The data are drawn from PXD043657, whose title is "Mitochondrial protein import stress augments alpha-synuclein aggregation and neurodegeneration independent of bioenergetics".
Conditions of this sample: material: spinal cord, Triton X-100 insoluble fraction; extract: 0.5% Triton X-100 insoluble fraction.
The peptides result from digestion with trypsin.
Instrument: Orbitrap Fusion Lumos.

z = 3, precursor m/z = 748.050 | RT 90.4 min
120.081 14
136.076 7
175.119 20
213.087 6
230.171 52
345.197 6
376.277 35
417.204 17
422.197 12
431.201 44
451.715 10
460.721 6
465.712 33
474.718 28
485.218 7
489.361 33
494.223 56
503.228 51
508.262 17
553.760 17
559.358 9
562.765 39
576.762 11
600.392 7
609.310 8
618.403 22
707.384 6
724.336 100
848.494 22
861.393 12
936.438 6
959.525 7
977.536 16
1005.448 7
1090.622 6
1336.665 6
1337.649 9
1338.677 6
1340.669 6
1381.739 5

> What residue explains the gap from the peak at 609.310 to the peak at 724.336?
Gap 115.026: aspartate (D), residue mass 115.027.

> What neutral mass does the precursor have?
2241.128 Da, which is the difference m/z − 1.00728 multiplied by 3.

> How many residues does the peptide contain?
Residue count: 15.

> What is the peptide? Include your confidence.
(tmt)-YDTDHSGFIETEELK(tmt)
Certainty: 99%

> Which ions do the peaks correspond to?
imm. F = 120.081, imm. Y = 136.076, cleaved tag = 230.171, y(1) = 376.277, b(5)-H2O 2+ = 422.197, b(5) 2+ = 431.201, b(6)-H2O 2+ = 465.712, b(6) 2+ = 474.718, y(2) = 489.361, b(7)-H2O 2+ = 494.223, b(7) 2+ = 503.228, b(2) = 508.262, b(8) 2+ = 576.762, y(3)-H2O = 600.392, b(3) = 609.310, y(3) = 618.403, b(4) = 724.336, y(5) = 848.494, b(5) = 861.393, y(6)-H2O = 959.525, y(6) = 977.536, b(7) = 1005.448, y(7) = 1090.622, y(10) = 1381.739

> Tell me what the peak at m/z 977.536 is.
The signal at m/z 977.536 is annotated y(6): the last 6 residues (ETEELK), charge 1+.

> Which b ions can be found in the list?
b2, b3, b4, b5, b6, b7 and b8.

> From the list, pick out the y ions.
y1, y2, y3, y5, y6, y7 and y10.

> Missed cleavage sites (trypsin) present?
Count: 0.